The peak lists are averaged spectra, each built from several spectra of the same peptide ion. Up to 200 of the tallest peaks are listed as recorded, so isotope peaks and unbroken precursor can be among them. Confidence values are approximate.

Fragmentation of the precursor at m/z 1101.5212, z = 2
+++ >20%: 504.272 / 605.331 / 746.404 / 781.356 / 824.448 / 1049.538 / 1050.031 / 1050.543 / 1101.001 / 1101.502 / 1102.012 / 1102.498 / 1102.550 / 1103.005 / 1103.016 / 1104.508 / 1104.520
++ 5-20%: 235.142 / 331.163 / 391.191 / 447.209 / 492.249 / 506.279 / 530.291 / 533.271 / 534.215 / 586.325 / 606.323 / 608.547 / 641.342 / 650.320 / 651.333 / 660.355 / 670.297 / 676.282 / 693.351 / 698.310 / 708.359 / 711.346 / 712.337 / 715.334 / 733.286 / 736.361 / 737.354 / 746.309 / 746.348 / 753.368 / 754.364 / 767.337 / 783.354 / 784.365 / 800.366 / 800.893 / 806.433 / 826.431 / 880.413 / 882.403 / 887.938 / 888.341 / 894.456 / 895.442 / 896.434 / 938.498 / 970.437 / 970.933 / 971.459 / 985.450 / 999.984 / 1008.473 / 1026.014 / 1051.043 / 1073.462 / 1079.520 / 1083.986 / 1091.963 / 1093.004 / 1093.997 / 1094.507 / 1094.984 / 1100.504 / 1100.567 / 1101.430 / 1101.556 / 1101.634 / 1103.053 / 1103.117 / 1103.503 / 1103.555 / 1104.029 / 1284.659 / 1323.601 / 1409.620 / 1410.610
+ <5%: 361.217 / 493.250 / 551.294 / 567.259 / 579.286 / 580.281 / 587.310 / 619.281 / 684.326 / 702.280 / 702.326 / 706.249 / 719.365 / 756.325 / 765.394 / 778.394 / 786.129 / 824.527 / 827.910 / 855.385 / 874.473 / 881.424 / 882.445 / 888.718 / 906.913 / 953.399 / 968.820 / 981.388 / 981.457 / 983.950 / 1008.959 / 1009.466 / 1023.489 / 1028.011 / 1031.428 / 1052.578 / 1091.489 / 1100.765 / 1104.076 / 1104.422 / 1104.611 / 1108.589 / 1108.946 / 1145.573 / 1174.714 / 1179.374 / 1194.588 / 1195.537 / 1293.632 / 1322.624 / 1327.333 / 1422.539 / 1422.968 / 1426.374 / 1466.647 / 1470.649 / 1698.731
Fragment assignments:
a2 235.142
y3 361.217
b3 391.191
y4 492.249
b4 504.272
y5 579.286
b5-18 587.310
b5 605.331
y6 650.320
y6 isotope 651.333
a6 708.359
b6-17 719.365
b6 736.361
b6 isotope 737.354
y7 781.356
b8 880.413
b8 isotope 881.424
y8 894.456
y18^2 970.437
y18^2 isotope 970.933
b9 1008.473
b9 isotope 1009.466
y10 1079.520
p-17^2 1093.004
p^2 1101.502
p^2 isotope 1102.012
p^2 2nd isotope 1102.498
p^2 3rd isotope 1103.005
p^2 3rd isotope 1103.016
y11 1194.588
y12 1322.624
y13 1409.620
y13 isotope 1410.610
y14 1466.647
y16 1698.731
Possible peptides: {"YVQITMGSQDANIMASMVSR": "secure"}
Modified residues: none
Explained intensity: 39%
Bond coverage: 15 of 19
Order taken from the database: Y1-V2, A11-N12, V18-R20

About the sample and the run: The origin of the sample is Zea mays. The experiment used CID for fragmentation.